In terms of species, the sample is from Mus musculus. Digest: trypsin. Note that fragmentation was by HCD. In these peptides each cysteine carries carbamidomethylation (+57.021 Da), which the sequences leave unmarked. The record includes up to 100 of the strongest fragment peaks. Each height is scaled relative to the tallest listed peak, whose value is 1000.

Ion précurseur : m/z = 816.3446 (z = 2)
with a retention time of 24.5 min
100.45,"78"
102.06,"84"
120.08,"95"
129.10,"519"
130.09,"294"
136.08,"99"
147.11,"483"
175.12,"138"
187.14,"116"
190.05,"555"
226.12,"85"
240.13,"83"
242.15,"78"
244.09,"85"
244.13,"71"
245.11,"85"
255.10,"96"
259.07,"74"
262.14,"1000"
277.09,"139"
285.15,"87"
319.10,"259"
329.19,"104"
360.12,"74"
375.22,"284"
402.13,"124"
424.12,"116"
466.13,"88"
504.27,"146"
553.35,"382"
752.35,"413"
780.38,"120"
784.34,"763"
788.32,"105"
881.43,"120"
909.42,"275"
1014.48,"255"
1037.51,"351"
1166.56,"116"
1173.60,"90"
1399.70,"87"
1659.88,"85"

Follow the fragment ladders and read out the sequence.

The uncharged mass of the precursor at m/z 816.3446 (2+) is 1630.675 Da.

y series, read from the C-terminus, beginning at water plus a proton (19.018):
y1 147.11: +128.09 = K
y2 262.14: +115.03 = D
y3 375.22: +113.08 = L/I
y4 504.27: +129.05 = E
y6 780.38: +276.11 = a mass that would fit E + F
y7 909.42: +129.04 = E
y8 1037.51: +128.09 = K
y9 1166.56: +129.05 = E
Between the last y ion and the whole peptide (MH+): 465.12 = a gap that this step does not resolve

b ladder as read from the N-terminus, with a proton (1.007) as the base:
b1 190.05: +189.04 = M(+15.99) with the terminal +42.01
b2 319.10: +129.05 = E
b3 466.13: +147.03 = M(+15.99)

Partial sequence: (ac)-M(ox)EM(ox)EKE[276.11]ELDK. Mass does not tell L from I, so L stands for either.

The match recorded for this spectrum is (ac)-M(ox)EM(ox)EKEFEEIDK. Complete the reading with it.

FE accounts for the 276.11 gap (calc. 276.111).
Total: 1630.674 Da calculated, 1630.675 Da from the precursor.

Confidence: 99%
Fragment matches:
102.06: Imm-E
120.08: Imm-F
129.10: y1-H2O
130.09: y1-NH3
147.11: y1
190.05: b1
244.13: y2-H2O
245.11: y2-NH3
255.10: b2-CH4SO
259.07: internal EM(ox)-H2O
262.14: y2
277.09: internal EM(ox)
319.10: b2
375.22: y3
402.13: b3-CH4SO
466.13: b3
504.27: y4
780.38: y6
784.34: prec-CH4SO 2+
788.32: b6-CH4SO
909.42: y7
1037.51: y8
1166.56: y9